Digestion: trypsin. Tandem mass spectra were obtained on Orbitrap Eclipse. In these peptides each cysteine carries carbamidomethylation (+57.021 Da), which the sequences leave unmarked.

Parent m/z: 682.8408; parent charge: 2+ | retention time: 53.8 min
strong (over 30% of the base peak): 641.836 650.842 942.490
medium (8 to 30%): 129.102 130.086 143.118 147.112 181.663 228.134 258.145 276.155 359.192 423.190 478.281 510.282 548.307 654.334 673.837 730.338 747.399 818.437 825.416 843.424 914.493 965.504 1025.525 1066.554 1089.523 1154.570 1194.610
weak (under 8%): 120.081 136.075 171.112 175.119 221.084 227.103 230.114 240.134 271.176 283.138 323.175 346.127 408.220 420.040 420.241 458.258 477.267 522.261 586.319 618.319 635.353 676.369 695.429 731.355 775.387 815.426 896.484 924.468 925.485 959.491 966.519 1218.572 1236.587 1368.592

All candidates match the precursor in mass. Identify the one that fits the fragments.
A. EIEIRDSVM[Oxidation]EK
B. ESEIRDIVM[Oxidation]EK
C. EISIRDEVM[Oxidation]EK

B, that is, ESEIRDIVM[Oxidation]EK.

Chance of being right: 99%
Ion assignments:
  129.102 y1-H2O
  130.086 y1-NH3
  147.112 y1
  258.145 y2-H2O
  276.155 y2
  346.127 b3
  359.192 y3-CH4SO
  423.190 y3
  458.258 y4-CH4SO
  478.281 y8-CH4SO^2
  510.282 y8^2
  522.261 y4
  586.319 y10-CH4SO^2
  618.319 y10^2
  635.353 y5
  650.842 prec-CH4SO^2
  673.837 prec-H2O^2
  730.338 b6
  815.426 a7
  825.416 b7-H2O
  843.424 b7
  914.493 a8
  924.468 b8-H2O
  942.490 b8
  1025.525 b9-CH4SO
  1089.523 b9
  1154.570 b10-CH4SO
  1218.572 b10